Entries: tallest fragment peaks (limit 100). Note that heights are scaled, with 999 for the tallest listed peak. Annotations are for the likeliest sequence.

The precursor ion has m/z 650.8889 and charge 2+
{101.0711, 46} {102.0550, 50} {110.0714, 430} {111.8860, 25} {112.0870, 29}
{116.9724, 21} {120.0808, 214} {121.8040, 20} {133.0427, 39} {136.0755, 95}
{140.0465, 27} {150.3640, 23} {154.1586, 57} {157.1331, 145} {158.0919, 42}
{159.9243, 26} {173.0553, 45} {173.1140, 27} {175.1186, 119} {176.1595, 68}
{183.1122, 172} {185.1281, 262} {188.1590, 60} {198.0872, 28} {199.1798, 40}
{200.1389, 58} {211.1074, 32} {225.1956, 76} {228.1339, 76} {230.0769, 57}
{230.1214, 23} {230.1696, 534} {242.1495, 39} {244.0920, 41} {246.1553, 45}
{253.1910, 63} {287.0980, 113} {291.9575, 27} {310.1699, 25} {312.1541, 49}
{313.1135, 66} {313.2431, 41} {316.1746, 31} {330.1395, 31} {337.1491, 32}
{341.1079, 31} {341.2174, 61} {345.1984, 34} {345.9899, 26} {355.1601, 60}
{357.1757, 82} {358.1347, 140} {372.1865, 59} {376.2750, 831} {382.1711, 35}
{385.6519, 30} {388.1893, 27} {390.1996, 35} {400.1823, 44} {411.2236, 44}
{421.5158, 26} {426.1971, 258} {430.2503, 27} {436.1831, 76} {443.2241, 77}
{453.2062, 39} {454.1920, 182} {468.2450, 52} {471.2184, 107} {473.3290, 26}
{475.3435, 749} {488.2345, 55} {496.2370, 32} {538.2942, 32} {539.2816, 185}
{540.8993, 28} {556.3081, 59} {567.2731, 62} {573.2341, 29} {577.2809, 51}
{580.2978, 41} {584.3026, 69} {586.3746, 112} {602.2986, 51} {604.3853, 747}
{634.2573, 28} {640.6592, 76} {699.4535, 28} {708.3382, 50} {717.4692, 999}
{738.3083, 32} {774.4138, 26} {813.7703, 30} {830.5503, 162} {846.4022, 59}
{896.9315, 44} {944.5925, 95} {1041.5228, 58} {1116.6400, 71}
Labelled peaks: imm. E (102.0550); a2 (157.1331); internal GD (173.0553); b2 (185.1281); internal NL-CO (200.1389); internal NL (228.1339); internal DN (230.0769); intact tag (230.1696); b3 (242.1495); internal AGD (244.0920); internal GDN (287.0980); internal NLL (341.2174); b4 (357.1757); internal AGDN (358.1347); y1 (376.2750); internal GDNL (400.1823); a5 (443.2241); b5-H2O (453.2062); b5-NH3 (454.1920); b5 (471.2184); y2 (475.3435); a6 (556.3081); b6-NH3 (567.2731); b6 (584.3026); y3-H2O (586.3746); y3 (604.3853); y4-H2O (699.4535); y4 (717.4692); y5 (830.5503); y6 (944.5925); y8 (1116.6400)
Candidate: LAGDNLLEVK(tmt), almost certain
Mods: a TMT 6/10/11-plex tag on K10 | Precursor mass error: +2.4 ppm | Explained intensity: 61% | Bond coverage: 8 of 9 | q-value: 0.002 | Protein match: Calponin-homology (CH) domain-containing protein (NEMVEDRAFT_v1g239614, A7RNL3) | Organism: Nematostella vectensis | Observed mass: 1299.763 Da

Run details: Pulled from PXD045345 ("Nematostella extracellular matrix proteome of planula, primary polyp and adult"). Sampled organism(s): Nematostella vectensis. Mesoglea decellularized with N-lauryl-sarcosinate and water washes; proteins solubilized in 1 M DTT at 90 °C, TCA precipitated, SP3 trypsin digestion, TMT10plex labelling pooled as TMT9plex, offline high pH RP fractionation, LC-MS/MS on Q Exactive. Sample details: material: decellularized mesoglea (extracellular matrix). Digestion of the proteins employed trypsin. The measurements were made on Q Exactive.